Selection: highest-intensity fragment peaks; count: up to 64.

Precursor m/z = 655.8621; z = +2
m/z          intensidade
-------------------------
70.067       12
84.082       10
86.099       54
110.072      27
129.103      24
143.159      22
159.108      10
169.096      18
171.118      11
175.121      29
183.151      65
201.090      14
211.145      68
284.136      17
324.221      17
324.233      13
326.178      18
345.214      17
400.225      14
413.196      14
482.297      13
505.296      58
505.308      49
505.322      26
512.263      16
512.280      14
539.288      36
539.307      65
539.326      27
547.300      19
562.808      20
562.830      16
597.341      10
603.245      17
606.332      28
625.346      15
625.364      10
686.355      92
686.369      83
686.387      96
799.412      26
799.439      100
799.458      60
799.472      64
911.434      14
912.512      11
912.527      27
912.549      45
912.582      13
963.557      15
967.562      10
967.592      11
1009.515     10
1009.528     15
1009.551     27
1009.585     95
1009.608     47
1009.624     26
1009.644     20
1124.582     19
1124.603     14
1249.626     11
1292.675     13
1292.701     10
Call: VSDPIIFGHAVR (99%)
Modified residues: none
Elemental formula: C60H95N17O16
Explained intensity: 34%
Residues whose order the peaks leave open: G8-V11
Ion assignments:
* 70.067 = imm(P)
* 86.099 = imm(L/I)
* 110.072 = imm(H)
* 169.096 = b2-H2O
* 175.121 = y1
* 400.225 = y7²⁺
* 505.296 = y9²⁺
* 512.263 = b5
* 539.307 = y5
* 562.808 = y10²⁺
* 606.332 = y11²⁺
* 625.364 = b6
* 686.369 = y6
* 799.458 = y7
* 912.549 = y8
* 1009.585 = y9
* 1124.603 = y10

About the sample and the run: Source organism: Streptomyces globisporus. Streptomyces isolates from the rhizosphere of wild medicinal plants are screened for novel bioactive compounds, with shotgun proteomics used to support discovery and characterization. Isolates were grown in ISP-4 broth for three days and their intracellular proteins were profiled. Sample details: material: mycelium; setting: rhizosphere isolate of wild medicinal plants; medium: ISP-4 broth; time: 3 days growth; extract: intracellular proteins, tryptic digest. Proteins were proteolysed with trypsin. The measurements were made on TripleTOF 5600.